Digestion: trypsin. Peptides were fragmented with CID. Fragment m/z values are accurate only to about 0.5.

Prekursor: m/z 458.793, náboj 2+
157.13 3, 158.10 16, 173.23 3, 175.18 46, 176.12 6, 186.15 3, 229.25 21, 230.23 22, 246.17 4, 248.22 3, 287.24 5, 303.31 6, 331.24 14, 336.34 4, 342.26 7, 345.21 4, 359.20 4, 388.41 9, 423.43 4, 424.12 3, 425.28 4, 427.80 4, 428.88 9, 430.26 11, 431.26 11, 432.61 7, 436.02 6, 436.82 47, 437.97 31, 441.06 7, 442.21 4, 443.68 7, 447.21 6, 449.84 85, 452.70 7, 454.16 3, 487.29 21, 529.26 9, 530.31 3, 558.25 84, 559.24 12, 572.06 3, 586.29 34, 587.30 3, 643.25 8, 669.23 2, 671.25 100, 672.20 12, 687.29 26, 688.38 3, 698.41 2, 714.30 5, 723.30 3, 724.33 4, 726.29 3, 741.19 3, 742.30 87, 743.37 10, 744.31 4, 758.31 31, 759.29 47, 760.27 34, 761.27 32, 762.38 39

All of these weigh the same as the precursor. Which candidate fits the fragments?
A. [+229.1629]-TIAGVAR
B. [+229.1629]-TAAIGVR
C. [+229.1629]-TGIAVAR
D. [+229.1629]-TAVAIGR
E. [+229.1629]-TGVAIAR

Answer E: [+229.1629]-TGVAIAR.

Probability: 0.99
Identified fragments: y(1) (175.18) | y(2) (246.17) | y(3) (359.20) | y(4) (430.26) | y(5) (529.26) | y(6) (586.29) | b(1) (331.24) | b(3) (487.29) | b(4) (558.25) | b(5) (671.25) | b(6) (742.30) | y(1)-H2O (157.13) | y(1)-NH3 (158.10) | b(6)-H2O (724.33) | precursor-H2O++ (449.84) | b(4) iso1 (559.24) | y(6) iso1 (587.30) | b(5) iso1 (672.20) | b(6) iso1 (743.37)